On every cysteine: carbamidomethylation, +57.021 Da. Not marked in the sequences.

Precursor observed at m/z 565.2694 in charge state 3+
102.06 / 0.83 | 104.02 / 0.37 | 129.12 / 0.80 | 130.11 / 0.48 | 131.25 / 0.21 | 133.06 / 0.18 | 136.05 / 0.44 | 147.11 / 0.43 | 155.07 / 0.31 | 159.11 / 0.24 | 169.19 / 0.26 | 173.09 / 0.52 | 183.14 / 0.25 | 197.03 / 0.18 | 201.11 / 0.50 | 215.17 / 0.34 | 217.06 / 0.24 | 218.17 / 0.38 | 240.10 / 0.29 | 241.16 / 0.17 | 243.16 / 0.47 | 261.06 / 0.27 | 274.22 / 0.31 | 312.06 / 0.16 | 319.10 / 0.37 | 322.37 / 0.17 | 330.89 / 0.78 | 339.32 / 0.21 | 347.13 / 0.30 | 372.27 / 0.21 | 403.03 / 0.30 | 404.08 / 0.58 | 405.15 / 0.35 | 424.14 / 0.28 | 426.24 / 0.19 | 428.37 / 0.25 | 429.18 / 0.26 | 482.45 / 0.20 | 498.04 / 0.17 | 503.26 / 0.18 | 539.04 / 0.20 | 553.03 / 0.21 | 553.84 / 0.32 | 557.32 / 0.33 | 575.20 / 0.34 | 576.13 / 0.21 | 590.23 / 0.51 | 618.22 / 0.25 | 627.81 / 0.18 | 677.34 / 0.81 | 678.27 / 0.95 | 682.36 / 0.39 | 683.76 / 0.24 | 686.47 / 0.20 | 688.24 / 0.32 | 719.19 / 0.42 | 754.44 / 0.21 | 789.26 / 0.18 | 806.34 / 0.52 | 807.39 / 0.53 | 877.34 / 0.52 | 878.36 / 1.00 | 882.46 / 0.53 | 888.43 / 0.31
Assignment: MEKGEIEAELCWAK
Probability: 99%
Lower-ranked matches: none close
Modified residues: only the fixed ones
Chemical formula: C73H116N18O24S2
Theoretical neutral mass: 1692.7851 Da
Precursor mass error: +0.7 ppm
Explained intensity: 28%
Bonds covered: 9 of 13
Observed mass: 1692.786 Da
Order not fixed by the main ion series: M1-E2, K3-E5, L10-C11
Fragment matches: 677.34 = y5; 129.12 = y1-H2O; 404.08 = y3; 877.34 = y7; 806.34 = y6; 147.11 = y1; 218.17 = y2; 104.02 = imm(M); 575.20 = b5; 688.24 = b6; 888.43 = b8; 261.06 = b2; 429.18 = b4-NH3; 159.11 = imm(W); 339.32 = y5(2+)

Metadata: Digestion: trypsin. MS/MS acquired on Orbitrap Fusion Lumos. Low-resolution MS/MS; allow 0.5 m/z on fragment masses.